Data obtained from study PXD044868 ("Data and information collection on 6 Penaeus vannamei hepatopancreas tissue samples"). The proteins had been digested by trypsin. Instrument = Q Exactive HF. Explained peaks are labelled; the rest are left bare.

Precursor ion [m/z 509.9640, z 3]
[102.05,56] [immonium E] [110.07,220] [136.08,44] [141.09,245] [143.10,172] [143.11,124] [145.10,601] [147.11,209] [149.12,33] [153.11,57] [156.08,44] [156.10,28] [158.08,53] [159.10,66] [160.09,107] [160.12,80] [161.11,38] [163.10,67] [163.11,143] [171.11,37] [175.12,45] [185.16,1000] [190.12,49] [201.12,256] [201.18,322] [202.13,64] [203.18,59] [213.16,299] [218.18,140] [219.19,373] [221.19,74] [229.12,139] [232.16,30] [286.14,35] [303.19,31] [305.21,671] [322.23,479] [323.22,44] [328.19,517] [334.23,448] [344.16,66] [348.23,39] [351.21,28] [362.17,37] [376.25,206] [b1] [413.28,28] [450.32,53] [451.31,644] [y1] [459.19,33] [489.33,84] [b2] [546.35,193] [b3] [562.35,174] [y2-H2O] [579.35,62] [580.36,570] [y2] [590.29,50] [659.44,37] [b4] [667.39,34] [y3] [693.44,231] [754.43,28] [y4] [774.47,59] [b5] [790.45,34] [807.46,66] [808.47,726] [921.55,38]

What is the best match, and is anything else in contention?
(itraq8)-AIGLDSSEK(itraq8) (99%)

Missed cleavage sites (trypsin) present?
Zero.